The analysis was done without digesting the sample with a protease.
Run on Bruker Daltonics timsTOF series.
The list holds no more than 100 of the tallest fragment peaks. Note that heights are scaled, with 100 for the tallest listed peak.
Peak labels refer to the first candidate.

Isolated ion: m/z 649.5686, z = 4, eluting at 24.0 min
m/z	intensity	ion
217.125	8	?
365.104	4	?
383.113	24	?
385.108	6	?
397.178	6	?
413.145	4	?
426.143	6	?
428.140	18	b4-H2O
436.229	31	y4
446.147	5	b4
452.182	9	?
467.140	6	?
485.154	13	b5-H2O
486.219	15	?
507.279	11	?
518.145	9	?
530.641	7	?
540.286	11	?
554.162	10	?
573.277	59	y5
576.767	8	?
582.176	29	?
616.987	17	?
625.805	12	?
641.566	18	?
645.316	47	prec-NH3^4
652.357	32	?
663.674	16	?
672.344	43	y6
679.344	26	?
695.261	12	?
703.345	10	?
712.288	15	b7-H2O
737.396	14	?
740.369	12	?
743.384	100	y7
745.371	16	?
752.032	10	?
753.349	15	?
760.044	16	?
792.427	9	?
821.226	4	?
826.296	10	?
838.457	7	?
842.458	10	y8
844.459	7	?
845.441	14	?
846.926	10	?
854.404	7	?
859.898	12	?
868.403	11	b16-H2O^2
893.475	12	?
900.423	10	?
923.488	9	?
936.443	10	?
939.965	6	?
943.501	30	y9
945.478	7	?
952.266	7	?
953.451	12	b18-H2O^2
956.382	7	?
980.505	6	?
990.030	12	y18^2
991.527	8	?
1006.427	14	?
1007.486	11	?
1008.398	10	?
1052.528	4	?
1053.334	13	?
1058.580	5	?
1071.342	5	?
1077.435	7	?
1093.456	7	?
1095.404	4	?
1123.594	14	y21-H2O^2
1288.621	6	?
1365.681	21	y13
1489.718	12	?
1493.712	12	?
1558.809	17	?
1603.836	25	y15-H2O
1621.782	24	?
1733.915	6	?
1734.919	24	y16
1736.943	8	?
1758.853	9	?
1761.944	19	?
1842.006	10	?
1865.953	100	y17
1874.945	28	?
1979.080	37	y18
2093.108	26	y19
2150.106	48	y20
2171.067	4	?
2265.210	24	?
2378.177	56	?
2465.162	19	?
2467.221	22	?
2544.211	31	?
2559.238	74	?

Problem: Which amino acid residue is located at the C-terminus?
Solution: Serine (S)

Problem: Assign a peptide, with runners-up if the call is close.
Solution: ESDNGNIMIQKHDGITVAVHKMAS
P(correct): 99%

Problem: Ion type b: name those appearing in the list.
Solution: b4.

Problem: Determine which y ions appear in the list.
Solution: y4, y5, y6, y7, y8, y9, y13, y16, y17, y18, y19 and y20.

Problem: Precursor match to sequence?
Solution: Calculated m/z: 649.5718; error: -4.9 ppm.

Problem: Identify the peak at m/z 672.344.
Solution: Peak m/z 672.344 -> y6: the last 6 residues (VHKMAS), charge 1+.